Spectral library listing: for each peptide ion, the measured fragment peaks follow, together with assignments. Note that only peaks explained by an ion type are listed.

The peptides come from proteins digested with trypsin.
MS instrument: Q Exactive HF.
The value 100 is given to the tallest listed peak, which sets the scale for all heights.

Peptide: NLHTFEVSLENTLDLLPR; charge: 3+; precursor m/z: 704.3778
272.17|19 [y2]  330.17|23 [internal SLE]  455.72|15 [b8-H2O++]  466.24|27 [b4]  498.34|72 [y4]
512.28|19 [b9-H2O++]  613.38|68 [y5]  698.37|18 [prec-H2O+++]  726.45|61 [y6]  741.41|23 [y13-NH3++]
742.37|24 [b6]  841.43|41 [b7]  924.50|44 [y8-NH3]  941.55|100 [y8]  1023.54|41 [b9-H2O]
1052.59|51 [y9-H2O]  1053.58|17 [y9-NH3]  1070.59|37 [y9]  1170.56|18 [b10]  1385.67|18 [b12]
Certainty: 99%

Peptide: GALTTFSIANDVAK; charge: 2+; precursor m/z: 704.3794
218.15|8 [y2]  242.15|14 [b3]  325.18|10 [b4-H2O]  343.20|15 [b4]  426.24|15 [b5-H2O]
546.28|14 [y5]  573.30|10 [b6-H2O]  617.33|43 [y6]  678.35|13 [b7]  730.41|28 [y7]
817.45|67 [y8]  946.49|10 [y9-H2O]  964.51|100 [y9]  1065.55|30 [y10]  1166.60|45 [y11]
Certainty: 99%

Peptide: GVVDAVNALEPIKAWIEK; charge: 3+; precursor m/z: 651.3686
129.10|18 [a2]  157.10|11 [b2]  211.14|5 [internal PI]  215.10|10 [internal VD]  256.17|7 [b3]
258.15|6 [y2-H2O]  276.16|6 [y2]  285.16|5 [internal AVN]  286.14|14 [internal VDA]  299.17|4 [internal NAL]
339.24|4 [internal PIK]  356.19|4 [internal AVNA]  371.19|5 [b4]  389.24|5 [y3]  428.21|5 [internal NALE]
442.23|10 [b5]  575.33|8 [y4]  646.36|10 [y5]  709.45|12 [internal PIKAWI]  755.94|17 [y13++]
774.45|11 [y6]  791.46|11 [y14++]  848.97|53 [y15++]  849.47|69 [y15++ 13C]  984.59|85 [y8]
1095.62|5 [y9-H2O]  1113.64|4 [y9]  1226.73|30 [y10]  1297.76|10 [y11]  1411.80|48 [y12]
1679.92|7 [y15-NH3]  1796.01|100 [y16]
Certainty: 99%

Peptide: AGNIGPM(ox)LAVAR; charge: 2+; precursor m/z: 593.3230
175.12|7 [y1]  243.11|47 [b3]  246.16|10 [y2]  328.20|30 [y3-NH3]  345.23|10 [y3]
356.19|10 [b4]  396.18|15 [b5-NH3]  413.21|14 [b5]  416.26|19 [y4]  529.36|7 [y5]
676.39|7 [y6]  709.44|26 [y7-CH4SO]  766.46|72 [y8-CH4SO]  773.45|24 [y7]  824.40|10 [b9-NH3]
830.46|100 [y8]  943.56|21 [y9]
Certainty: 99%